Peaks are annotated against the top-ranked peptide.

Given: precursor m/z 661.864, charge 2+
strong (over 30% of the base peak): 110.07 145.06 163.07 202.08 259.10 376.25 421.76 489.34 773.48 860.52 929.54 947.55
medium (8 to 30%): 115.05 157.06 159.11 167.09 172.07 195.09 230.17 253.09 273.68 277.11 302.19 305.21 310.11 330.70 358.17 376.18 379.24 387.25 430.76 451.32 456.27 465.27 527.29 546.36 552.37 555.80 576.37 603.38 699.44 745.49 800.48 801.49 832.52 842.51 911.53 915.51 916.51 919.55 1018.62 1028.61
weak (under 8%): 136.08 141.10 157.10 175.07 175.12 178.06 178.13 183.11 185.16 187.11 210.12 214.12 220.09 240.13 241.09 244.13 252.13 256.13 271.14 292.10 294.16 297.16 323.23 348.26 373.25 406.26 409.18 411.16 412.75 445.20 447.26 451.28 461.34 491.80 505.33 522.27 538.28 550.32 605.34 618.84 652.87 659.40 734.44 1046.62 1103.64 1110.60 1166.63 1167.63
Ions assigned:
y2 +GS: 163.07
y3 +G: 220.09
y4 +G: 277.11
y5 +V: 376.18
b1 +(+304.21)-A: 376.25
b2 +I: 489.34
b3 +G: 546.36
b4 +G: 603.38
b6 +GL: 773.48
b7 +S: 860.52
b8 +S: 947.55
b9 +V: 1046.62
b10 +G: 1103.64
y2-H2O: 145.06
y3-H2O: 202.08
y4-H2O: 259.10
y5-H2O: 358.17
y6-H2O: 445.20
b7-H2O: 842.51
b8-H2O: 929.54
b9-H2O: 1028.61
a1: 348.26
a2: 461.34
a6: 745.49
a7: 832.52
a8: 919.55
a9: 1018.62
internal GG: 115.05
internal SS-H2O: 157.06
internal VG: 157.10
internal SV-CO: 159.11
internal GGG: 172.07
internal SS: 175.07
internal SV: 187.11
internal VGG: 214.12
internal SVG: 244.13
internal VGGG: 271.14
cleaved tag: 305.21
Best candidate: (+304.21)-AIGGGLSSVGGGS
Chance of being right: 0.99
Mods: a TMTpro tag on the N-terminus; Molecular formula: C49[13C]7H96N14[15N]2O20; Calculated mass: 1321.7162 Da; Share of listed intensity explained: 55%; Backbone bonds with an ion: 10 of 12; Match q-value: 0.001; From protein: Keratin, type II cytoskeletal 6A (KRT6A, P02538); Species: Homo sapiens; Peptide ends: one end was not made by the enzyme; Order taken from the database: G5-L6, G12-S13

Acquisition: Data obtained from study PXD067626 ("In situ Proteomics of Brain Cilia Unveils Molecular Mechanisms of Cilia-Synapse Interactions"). The sample analysed here came from Mus musculus. Sample conditions: extract: streptavidin-enriched biotinylated proteins; fraction: fraction 5. Digestion: trypsin. The fragments were produced by HCD.